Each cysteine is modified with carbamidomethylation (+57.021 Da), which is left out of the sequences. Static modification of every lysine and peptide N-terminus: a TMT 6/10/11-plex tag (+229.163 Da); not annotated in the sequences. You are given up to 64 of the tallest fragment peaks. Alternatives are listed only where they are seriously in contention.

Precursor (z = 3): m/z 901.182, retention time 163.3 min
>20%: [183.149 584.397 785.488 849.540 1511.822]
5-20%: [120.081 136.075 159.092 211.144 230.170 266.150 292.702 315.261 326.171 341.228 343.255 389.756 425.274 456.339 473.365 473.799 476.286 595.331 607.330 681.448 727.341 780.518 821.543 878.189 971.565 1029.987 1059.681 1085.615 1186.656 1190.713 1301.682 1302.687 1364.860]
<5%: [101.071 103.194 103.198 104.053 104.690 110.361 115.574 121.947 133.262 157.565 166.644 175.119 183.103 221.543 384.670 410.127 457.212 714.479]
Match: LLQPPAPIMPLDTNWPLLTVSR
Conf.: 0.99
Other contenders: none close
Modifications: only the fixed ones | Explained intensity: 79% | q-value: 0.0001 | From protein: Coatomer subunit alpha (COPA, A0ABI7WVH3) | Protein positions: 803-824 | Organism: Felis catus | Measured neutral mass: 2700.524 Da
Ion assignments:
101.071: immonium Q
104.053: immonium M
159.092: immonium W
175.119: y1
183.149: int(PI-28)
211.144: int(PI)
230.170: cleaved tag
266.150: int(PPA)
315.261: a1
326.171: int(PLD)
343.255: b1
425.274: int(PLLT)
456.339: b2
457.212: int(MPLD)
476.286: int(PPAPI)
584.397: b3
607.330: int(PPAPIM)
681.448: b4
727.341: int(PLDTNW)
785.488: y7
821.543: a6
849.540: b6
971.565: y8
1059.681: b8
1085.615: y9
1186.656: y10
1190.713: b9
1301.682: y11
1302.687: y11 M+1
1511.822: y13

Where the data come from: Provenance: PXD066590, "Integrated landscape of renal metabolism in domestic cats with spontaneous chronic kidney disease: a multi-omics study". Sample source (organism): Felis catus. Sample details: material: kidney medulla. Proteolytic enzyme: trypsin. The mass spectrometer used for acquisition was Orbitrap Fusion Lumos.